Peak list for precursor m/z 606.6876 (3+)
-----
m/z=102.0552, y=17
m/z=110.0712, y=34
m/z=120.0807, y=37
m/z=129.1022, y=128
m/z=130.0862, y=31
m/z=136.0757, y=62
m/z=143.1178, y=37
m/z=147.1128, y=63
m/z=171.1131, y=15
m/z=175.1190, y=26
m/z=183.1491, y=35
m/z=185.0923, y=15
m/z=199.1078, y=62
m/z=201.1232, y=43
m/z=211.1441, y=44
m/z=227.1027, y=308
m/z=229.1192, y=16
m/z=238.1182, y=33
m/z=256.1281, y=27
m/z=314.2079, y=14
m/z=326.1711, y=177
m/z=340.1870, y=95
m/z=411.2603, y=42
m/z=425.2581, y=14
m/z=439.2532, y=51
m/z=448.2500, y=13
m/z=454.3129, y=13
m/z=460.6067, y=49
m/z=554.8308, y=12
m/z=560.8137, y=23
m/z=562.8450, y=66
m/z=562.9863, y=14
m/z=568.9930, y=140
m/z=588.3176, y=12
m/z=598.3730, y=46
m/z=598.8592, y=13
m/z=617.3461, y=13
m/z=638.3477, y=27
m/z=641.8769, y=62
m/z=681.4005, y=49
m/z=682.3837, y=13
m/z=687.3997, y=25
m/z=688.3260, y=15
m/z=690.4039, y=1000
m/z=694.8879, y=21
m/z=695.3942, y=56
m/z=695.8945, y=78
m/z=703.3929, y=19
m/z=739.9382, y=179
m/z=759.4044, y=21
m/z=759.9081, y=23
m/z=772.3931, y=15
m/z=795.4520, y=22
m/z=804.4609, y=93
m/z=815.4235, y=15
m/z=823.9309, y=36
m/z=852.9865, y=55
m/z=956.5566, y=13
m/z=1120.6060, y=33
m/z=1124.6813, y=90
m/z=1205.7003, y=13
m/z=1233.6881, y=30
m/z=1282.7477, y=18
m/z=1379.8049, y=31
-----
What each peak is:
mz,ion
147.1128,y1
687.3997,y7
1124.6813,y11
562.8450,y11²⁺
1282.7477,y13
641.8769,y13²⁺
1379.8049,y14
690.4039,y14²⁺
739.9382,y15²⁺
804.4609,y16²⁺
852.9865,y17²⁺
568.9930,y17³⁺
211.1441,b2
340.1870,b3
439.2532,b4
129.1022,y1-H2O
130.0862,y1-NH3
681.4005,y14-H2O²⁺
795.4520,y16-H2O²⁺
183.1491,a2
411.2603,a4
185.0923,PS internal
199.1078,PE-CO internal
201.1232,SI internal
227.1027,PE internal
229.1192,EV internal
238.1182,PSA-H2O internal
256.1281,PSA internal
326.1711,PEV internal
102.0552,imm E
Top candidate: IPEVPSAPALRPVSGSIK
How sure: 99%
Other possibilities: nothing close
Chemical formula: C82H140N22O24; Mass error: -0.1 ppm; Protein: Uncharacterized protein (Amuc_0433, B2UNF9); Position in protein: 28-45; Species: Akkermansia muciniphila; Neutral mass: 1817.041 Da

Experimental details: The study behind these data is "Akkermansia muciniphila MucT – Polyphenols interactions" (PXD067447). The specimen is from Akkermansia muciniphila ATCC BAA-835. Recorded for this sample: strain: MucT (ATCC BAA-835); material: cells; medium: basal medium; treatment: vehicle control; time: 21 h. The peptides result from digestion with trypsin. Peptides were fragmented with HCD and the spectra were recorded on Orbitrap Exploris 480.